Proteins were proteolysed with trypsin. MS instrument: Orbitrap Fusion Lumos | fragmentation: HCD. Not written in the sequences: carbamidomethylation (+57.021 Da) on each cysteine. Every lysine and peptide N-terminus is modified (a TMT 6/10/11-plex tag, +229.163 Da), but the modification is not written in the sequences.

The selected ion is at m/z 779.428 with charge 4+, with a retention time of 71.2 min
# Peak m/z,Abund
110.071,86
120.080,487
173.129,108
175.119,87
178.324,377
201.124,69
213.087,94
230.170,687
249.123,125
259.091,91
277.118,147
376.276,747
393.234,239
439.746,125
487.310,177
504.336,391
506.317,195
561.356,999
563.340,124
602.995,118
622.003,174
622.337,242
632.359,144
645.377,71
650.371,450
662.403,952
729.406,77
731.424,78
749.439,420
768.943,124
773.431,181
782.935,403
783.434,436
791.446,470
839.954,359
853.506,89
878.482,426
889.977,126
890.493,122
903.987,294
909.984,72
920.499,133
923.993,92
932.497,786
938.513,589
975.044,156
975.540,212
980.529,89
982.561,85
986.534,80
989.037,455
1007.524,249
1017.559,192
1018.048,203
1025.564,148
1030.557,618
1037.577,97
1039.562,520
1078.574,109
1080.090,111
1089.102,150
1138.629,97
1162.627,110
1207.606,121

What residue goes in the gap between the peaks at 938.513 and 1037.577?
Peak-to-peak difference 99.064; matches valine (V), residue mass 99.068.

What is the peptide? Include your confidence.
YIGSVEEAEKNQGLTVFETGQK, probability 99%

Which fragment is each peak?
120.080 -> imm. F | 173.129 -> internal TV-CO | 201.124 -> internal TV | 230.170 -> intact tag | 249.123 -> internal FE-CO | 259.091 -> internal EE | 277.118 -> internal FE | 376.276 -> y(1) | 393.234 -> b(1) | 487.310 -> y(2)-NH3 | 504.336 -> y(2) | 506.317 -> b(2) | 561.356 -> y(3) | 563.340 -> b(3) | 632.359 -> b(4)-H2O | 645.377 -> y(4)-NH3 | 650.371 -> b(4) | 662.403 -> y(4) | 729.406 -> internal EKNQ | 731.424 -> b(5)-H2O | 749.439 -> b(5) | 773.431 -> y(5)-H2O | 782.935 -> b(10) 2+ | 783.434 -> b(10) 2+ M+1 | 791.446 -> y(5) | 839.954 -> b(11) 2+ | 878.482 -> b(6) | 903.987 -> b(12) 2+ | 920.499 -> y(6)-H2O | 932.497 -> b(13) 2+ | 938.513 -> y(6) | 980.529 -> b(14)-NH3 2+ | 989.037 -> b(14) 2+ | 1007.524 -> b(7) | 1030.557 -> b(15)-H2O 2+ | 1037.577 -> y(7) | 1039.562 -> b(15) 2+ | 1080.090 -> b(16)-H2O 2+ | 1089.102 -> b(16) 2+ | 1138.629 -> y(8) | 1162.627 -> b(17) 2+ | 1207.606 -> b(9)

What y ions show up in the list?
y1, y2, y3, y4, y5, y6, y7 and y8.

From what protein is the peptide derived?
Pre-mRNA-processing factor 17 (CDC40, O60508), residues 152 to 173.

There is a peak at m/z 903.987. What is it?
The peak at m/z 903.987 belongs to b(12) 2+, i.e. the first 12 residues (YIGSVEEAEKNQ), charge 2+.